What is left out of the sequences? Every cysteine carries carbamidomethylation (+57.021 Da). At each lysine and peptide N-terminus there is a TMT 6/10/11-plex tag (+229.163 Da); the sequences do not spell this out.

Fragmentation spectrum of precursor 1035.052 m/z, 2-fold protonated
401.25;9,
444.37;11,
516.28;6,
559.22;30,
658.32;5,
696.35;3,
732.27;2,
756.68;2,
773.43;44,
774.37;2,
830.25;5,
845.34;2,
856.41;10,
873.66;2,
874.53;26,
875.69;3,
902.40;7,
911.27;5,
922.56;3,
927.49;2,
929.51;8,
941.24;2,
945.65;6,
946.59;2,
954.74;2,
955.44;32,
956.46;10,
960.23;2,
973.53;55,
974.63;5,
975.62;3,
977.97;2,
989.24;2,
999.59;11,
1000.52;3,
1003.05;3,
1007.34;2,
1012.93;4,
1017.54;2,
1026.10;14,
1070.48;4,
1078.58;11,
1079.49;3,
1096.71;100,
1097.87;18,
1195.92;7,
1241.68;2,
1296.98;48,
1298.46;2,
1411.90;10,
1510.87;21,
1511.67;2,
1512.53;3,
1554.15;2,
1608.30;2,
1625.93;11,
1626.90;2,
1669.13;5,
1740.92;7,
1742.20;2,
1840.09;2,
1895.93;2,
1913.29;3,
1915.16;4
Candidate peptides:
* VDDVDTVPPGLSEDIIR: 99%
PTMs: only the fixed ones
Monoisotopic mass: 2068.0891 Da
Backbone bonds with an ion: 13 of 16
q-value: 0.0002
Order not fixed by the main ion series: S12-E13, I15-R17
Annotated peaks:
401.25 y3
516.28 y4
732.27 y6
845.34 y7
902.40 y8
999.59 y9
1096.71 y10
1296.98 y12
1411.90 y13
1510.87 y14
1625.93 y15
1740.92 y16
444.37 b2
559.22 b3
658.32 b4
773.43 b5
874.53 b6
973.53 b7
1070.48 b8
1078.58 y10-H2O
856.41 b6-H2O
955.44 b7-H2O
945.65 a7
1026.10 parent-H2O^2+
774.37 b5 13C
875.69 b6 13C
956.46 b7-H2O 13C
974.63 b7 13C
1000.52 y9 13C
1079.49 y10-H2O 13C
1097.87 y10 13C
1511.67 y14 13C
1626.90 y15 13C

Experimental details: Origin (species): Paratrimastix pyriformis. Recorded for this sample: material: cells; tmt channels: differential centrifugation subcellular fractions (LOPIT). The peptides come from proteins digested with trypsin. Instrument: Orbitrap Fusion; fragmentation: CID. Fragment tolerance: 0.5 m/z.